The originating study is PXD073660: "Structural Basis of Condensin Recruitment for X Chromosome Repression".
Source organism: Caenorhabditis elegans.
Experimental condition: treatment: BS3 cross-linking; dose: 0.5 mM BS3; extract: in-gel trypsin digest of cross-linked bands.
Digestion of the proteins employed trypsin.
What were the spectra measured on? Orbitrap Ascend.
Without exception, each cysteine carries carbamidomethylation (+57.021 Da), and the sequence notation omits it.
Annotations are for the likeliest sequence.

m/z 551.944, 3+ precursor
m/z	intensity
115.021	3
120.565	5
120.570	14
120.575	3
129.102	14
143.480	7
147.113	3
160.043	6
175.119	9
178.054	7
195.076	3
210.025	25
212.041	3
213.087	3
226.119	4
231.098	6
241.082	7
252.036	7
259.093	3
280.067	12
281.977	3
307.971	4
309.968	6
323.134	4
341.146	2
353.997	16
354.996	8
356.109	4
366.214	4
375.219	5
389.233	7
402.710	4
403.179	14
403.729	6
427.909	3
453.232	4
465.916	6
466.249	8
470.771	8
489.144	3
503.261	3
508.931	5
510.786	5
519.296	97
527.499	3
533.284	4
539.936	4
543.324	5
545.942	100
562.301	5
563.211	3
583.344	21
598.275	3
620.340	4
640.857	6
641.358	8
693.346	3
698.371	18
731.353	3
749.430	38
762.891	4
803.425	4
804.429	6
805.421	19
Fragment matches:
m/z 545.942: parent-H2O+++
m/z 519.296: y10++
m/z 583.344: y11++
m/z 698.371: y13++
m/z 175.119: y1+
m/z 466.249: y13+++ M+1
m/z 641.358: y12++ M+1
m/z 470.771: y9++
m/z 241.082: b2-H2O+
m/z 465.916: y13+++
m/z 231.098: a2+
m/z 640.857: y12++
m/z 543.324: y5+
m/z 508.931: y14+++
m/z 510.786: y10-NH3++
m/z 762.891: y14++
m/z 356.109: b3-H2O+
m/z 731.353: b14-H2O++
m/z 259.093: b2+
m/z 489.144: b4+
Peptide matches:
#1 EEDDKPGPSRPATVR (very high)
Modified residues: none | Molecular formula: C68H112N22O26 | Calculated monoisotopic mass: 1652.8118 Da | Explained intensity: 51% | Bonds covered: 8 of 14 | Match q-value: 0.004 | Protein match: Condensin complex subunit capg-1 (capg-1, G5EFJ4) | Measured neutral mass: 1652.810 Da | Termini: one end was not made by the enzyme | Order not shown by the fragments: G7-R10, P11-V14